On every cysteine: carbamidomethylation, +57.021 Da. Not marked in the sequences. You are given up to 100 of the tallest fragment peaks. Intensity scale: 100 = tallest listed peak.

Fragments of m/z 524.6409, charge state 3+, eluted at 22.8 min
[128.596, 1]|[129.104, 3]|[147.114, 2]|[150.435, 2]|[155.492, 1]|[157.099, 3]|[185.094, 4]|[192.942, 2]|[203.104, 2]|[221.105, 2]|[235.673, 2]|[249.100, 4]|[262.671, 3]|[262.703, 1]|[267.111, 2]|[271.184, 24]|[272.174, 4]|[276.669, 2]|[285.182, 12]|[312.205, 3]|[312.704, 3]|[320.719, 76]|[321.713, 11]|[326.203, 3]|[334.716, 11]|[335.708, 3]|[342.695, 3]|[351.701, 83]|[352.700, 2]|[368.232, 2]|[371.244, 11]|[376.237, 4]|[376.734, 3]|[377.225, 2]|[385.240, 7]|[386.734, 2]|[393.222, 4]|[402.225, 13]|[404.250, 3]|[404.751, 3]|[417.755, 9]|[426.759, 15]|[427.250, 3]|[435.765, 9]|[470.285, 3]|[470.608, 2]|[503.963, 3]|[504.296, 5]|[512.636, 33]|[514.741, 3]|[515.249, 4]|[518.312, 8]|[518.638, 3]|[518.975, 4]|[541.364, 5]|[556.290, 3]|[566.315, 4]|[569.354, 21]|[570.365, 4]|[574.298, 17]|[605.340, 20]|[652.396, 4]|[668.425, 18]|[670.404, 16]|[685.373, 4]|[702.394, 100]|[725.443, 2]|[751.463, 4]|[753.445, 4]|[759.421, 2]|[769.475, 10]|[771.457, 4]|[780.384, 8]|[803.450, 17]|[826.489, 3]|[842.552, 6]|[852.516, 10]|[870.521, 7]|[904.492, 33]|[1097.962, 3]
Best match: KRANVVTTPSTNRK 99%
Chemical formula: C65H118N24O21
Precursor mass error: +6.7 ppm
Protein's organism: Homo sapiens
Neutral mass: 1570.901 Da
Order not shown by the fragments: K1-N4, T11-R13
What each peak is: 147.114 [y1] | 518.312 [y4] | 605.340 [y5] | 702.394 [y6] | 351.701 [y6^2] | 803.450 [y7] | 402.225 [y7^2] | 904.492 [y8] | 470.285 [b4] | 569.354 [b5] | 285.182 [b5^2] | 668.425 [b6] | 334.716 [b6^2] | 769.475 [b7] | 385.240 [b7^2] | 870.521 [b8] | 435.765 [b8^2] | 129.104 [y1-H2O] | 685.373 [y6-NH3] | 342.695 [y6-H2O^2] | 393.222 [y7-H2O^2] | 276.669 [b5-NH3^2] | 326.203 [b6-NH3^2] | 751.463 [b7-H2O] | 376.237 [b7-H2O^2] | 852.516 [b8-H2O] | 426.759 [b8-H2O^2] | 427.250 [b8-NH3^2] | 541.364 [a5] | 518.638 [prec-H2O^3] | 157.099 [internal-PS-CO] | 185.094 [internal-PS] | 203.104 [internal-TT] | 556.290 [internal-PSTNR] | 518.975 [prec-H2O^3+i]

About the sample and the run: The analysed material came from Homo sapiens. Digestion protease: trypsin. MS/MS fragmentation: HCD.